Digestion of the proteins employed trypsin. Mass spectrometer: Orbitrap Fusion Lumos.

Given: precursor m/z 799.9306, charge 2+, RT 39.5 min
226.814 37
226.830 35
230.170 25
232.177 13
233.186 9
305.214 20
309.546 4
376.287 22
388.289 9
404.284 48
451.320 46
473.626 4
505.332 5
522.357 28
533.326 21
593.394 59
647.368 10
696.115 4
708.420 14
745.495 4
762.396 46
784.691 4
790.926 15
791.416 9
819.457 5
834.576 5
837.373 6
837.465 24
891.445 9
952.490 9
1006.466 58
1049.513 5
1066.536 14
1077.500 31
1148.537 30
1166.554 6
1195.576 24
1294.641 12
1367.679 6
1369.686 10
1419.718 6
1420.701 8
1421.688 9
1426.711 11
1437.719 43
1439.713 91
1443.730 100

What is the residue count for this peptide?
Residue count: 9.

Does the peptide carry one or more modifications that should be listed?
Yes. Modification entry: a TMTpro tag on the N-terminus and a TMTpro tag on K9.

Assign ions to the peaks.
tag ion (305.214), a1 (376.287), b1 (404.284), y1 (451.320), a2 (505.332), y2 (522.357), b2 (533.326), y3 (593.394), b3 (647.368), y4 (708.420), b4 (762.396), prec-H2O(2+) (790.926), prec-NH3(2+) (791.416), y5-H2O (819.457), y5 (837.465), b5 (891.445), y6 (952.490), b6 (1006.466), y7-NH3 (1049.513), y7 (1066.536), b7 (1077.500), b8 (1148.537), y8 (1195.576)

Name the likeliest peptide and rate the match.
{"(+304.21)-VENDEDAAK(+304.21)": "99%"}

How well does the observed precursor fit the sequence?
Theory gives m/z 799.9295; the error is then +1.4 ppm.

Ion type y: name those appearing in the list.
y1, y2, y3, y4, y5, y6, y7 and y8.

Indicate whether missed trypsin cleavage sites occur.
There are none.

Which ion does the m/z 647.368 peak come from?
Ion: b3. m/z: 647.368. Corresponds to the first 3 residues (VEN), charge 1+.